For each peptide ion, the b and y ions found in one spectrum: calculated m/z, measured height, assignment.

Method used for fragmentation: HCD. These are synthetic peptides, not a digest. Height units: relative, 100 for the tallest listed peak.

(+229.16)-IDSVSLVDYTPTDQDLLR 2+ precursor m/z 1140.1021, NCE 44
175.1190/68% y1,
288.2030/9% y2,
343.2543/31% b1,
401.2871/63% y3,
458.2812/100% b2,
516.3140/9% y4,
545.3132/52% b3,
644.3726/78% y5,
731.4137/45% b5,
759.3995/5% y6,
844.4977/17% b6,
943.5662/8% b7,
957.5000/9% y8,
1058.5931/26% b8,
1221.6110/20% y10,
1336.6379/3% y11

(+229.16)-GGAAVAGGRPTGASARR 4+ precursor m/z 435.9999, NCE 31
175.1190/25% y1,
201.6322/1% y3 2+,
245.1482/3% y4 2+,
287.1917/22% b1,
343.5284/1% y10 3+,
344.2131/4% b2,
362.5356/2% y11 3+,
386.2146/20% y12 3+,
402.2572/1% y3,
408.2278/14% y8 2+,
415.2502/31% b3,
419.2375/13% y13 3+,
442.9165/3% y14 3+,
463.7721/7% b9 2+,
466.5955/1% y15 3+,
485.6027/2% y16 3+,
486.2874/100% b4,
489.2892/2% y4,
514.7891/3% y10 2+,
522.9603/12% b16 3+,
543.2997/36% y11 2+,
560.3263/1% y5,
578.8183/68% y12 2+,
585.3558/27% b5,
591.3331/3% b12 2+,
626.8516/4% b13 2+,
628.3525/13% y13 2+,
663.8711/6% y14 2+,
670.3676/2% b14 2+,
705.8862/2% b15 2+,
727.9004/1% y16 2+,
815.4482/2% y8

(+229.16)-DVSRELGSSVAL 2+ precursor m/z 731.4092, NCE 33
132.1019/6% y1,
203.1390/15% y2,
302.2074/1% y3,
345.1971/17% b1,
444.2656/4% b2,
465.2663/4% b6 2+,
493.7770/3% b7 2+,
531.2976/1% b3,
537.2931/6% b8 2+,
580.8091/35% b9 2+,
630.3433/72% b10 2+,
665.8618/100% b11 2+,
687.3987/2% b4,
816.4413/1% b5,
929.5254/1% b6,
986.5468/1% b7,
1018.5527/3% y10,
1117.6212/7% y11,
1160.6108/2% b9,
1259.6793/3% b10

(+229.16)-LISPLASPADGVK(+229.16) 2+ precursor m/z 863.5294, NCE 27
343.2543/45% b1,
376.2757/24% y1,
456.3383/57% b2,
475.3441/3% y2,
532.3656/100% y3,
543.3704/68% b3,
592.3478/10% y10 2+,
635.8638/6% y11 2+,
647.3926/7% y4,
692.4059/2% y12 2+,
718.4297/2% y5,
753.5072/15% b5,
815.4824/37% y6,
824.5443/26% b6,
902.5145/27% y7,
911.5764/32% b7,
973.5516/17% y8,
1079.6663/4% b9,
1086.6356/4% y9,
1183.6884/57% y10,
1194.6931/70% b10,
1251.7146/3% b11,
1270.7205/51% y11,
1350.7831/13% b12,
1383.8044/24% y12

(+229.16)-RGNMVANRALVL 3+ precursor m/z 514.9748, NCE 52
132.1019/28% y1,
193.6393/28% b1 2+,
222.1500/15% b2 2+,
231.1703/20% y2,
279.1715/65% b3 2+,
344.2544/35% y3,
344.6917/89% b4 2+,
386.2713/17% b1,
394.2260/100% b5 2+,
429.7445/72% b6 2+,
443.2928/13% b2,
486.7660/89% b7 2+,
550.8159/4% y10 2+,
557.3357/39% b3,
564.8165/7% b8 2+,
685.4355/7% y6,
688.3762/35% b4,
756.4727/26% y7,
787.4446/20% b5,
855.5411/9% y8,
858.4818/17% b6,
972.5247/26% b7